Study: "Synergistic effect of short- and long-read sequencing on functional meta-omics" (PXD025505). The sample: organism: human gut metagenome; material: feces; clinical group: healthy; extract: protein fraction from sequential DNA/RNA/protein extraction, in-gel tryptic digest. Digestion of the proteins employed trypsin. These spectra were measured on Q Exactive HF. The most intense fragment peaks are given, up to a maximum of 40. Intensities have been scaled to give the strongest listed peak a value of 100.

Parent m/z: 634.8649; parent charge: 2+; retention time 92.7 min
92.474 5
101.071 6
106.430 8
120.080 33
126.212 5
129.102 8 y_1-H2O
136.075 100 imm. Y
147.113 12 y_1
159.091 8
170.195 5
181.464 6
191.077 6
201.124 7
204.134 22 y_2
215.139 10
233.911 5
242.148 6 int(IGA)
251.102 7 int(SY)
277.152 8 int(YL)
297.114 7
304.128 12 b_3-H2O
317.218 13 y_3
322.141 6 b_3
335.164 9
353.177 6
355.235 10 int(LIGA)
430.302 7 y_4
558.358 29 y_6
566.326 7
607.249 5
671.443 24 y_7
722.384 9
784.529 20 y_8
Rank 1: ASYYLIGALLGK, tentative or ASYYLLGALLGK, tentative
These differ only by I and L, which have the same mass.